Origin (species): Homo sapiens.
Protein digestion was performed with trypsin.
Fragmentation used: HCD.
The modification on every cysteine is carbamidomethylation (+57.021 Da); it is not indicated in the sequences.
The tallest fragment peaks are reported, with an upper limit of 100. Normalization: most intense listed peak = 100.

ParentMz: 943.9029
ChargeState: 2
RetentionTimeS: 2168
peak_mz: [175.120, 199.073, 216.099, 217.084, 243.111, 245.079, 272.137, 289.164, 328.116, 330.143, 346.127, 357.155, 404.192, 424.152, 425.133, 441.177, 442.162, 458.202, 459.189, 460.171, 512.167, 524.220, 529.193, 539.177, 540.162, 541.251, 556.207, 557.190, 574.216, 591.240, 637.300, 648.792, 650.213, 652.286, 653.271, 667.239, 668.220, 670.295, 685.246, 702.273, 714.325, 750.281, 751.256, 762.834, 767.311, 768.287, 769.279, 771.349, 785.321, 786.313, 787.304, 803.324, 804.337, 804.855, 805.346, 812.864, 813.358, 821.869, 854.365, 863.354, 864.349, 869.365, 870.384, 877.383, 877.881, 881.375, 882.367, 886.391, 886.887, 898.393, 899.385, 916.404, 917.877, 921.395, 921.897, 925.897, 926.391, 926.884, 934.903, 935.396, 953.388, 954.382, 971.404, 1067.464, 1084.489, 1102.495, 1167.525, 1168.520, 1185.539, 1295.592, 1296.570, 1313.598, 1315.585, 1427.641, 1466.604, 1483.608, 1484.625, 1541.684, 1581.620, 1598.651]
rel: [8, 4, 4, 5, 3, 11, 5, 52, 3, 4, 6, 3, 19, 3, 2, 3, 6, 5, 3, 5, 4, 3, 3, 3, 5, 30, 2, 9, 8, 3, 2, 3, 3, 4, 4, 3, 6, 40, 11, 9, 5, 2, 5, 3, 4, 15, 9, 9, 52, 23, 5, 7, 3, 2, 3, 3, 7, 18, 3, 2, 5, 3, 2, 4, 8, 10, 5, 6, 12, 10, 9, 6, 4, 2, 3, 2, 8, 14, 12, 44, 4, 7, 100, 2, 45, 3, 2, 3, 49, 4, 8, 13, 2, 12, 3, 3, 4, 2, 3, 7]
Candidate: N(deam)ETNNQTIWDEHDNR, probability 99%
Chemical formula: C76H111N25O32
Calculated monoisotopic mass: 1885.7827 Da
Error: +4.5 ppm
Cleavages seen: 14 of 14
Protein: Tektin-2 (TEKT2, Q9UIF3)
Position in protein: 47-61
Precursor neutral mass: 1885.791 Da
Order not fixed by the main ion series: none
Peak annotations:
m/z 175.120: y1
m/z 289.164: y2
m/z 404.192: y3
m/z 541.251: y4
m/z 670.295: y5
m/z 785.321: y6
m/z 971.404: y7
m/z 1084.489: y8
m/z 1185.539: y9
m/z 1313.598: y10
m/z 1427.641: y11
m/z 714.325: y11^2
m/z 1541.684: y12
m/z 771.349: y12^2
m/z 821.869: y13^2
m/z 886.391: y14^2
m/z 245.079: b2
m/z 346.127: b3
m/z 460.171: b4
m/z 574.216: b5
m/z 702.273: b6
m/z 803.324: b7
m/z 916.404: b8
m/z 1102.495: b9
m/z 1483.608: b12
m/z 1598.651: b13
m/z 272.137: y2-NH3
m/z 524.220: y4-NH3
m/z 652.286: y5-H2O
m/z 653.271: y5-NH3
m/z 767.311: y6-H2O
m/z 953.388: y7-H2O
m/z 954.382: y7-NH3
m/z 1067.464: y8-NH3
m/z 1167.525: y9-H2O
m/z 1168.520: y9-NH3
m/z 1295.592: y10-H2O
m/z 1296.570: y10-NH3
m/z 648.792: y10-NH3^2
m/z 762.834: y12-NH3^2
m/z 812.864: y13-H2O^2
m/z 813.358: y13-NH3^2
m/z 877.383: y14-H2O^2
m/z 877.881: y14-NH3^2
m/z 328.116: b3-H2O
m/z 442.162: b4-H2O
m/z 556.207: b5-H2O
m/z 557.190: b5-NH3
m/z 685.246: b6-NH3
m/z 898.393: b8-H2O
m/z 899.385: b8-NH3
m/z 1466.604: b12-NH3
m/z 1581.620: b13-NH3
m/z 217.084: a2
m/z 934.903: p-H2O^2
m/z 935.396: p-NH3^2
m/z 216.099: TN internal
m/z 243.111: NQ internal
m/z 330.143: TNN internal
m/z 357.155: NNQ internal
m/z 458.202: TNNQ internal
m/z 459.189: ETNN internal
m/z 886.887: y14^2 isotope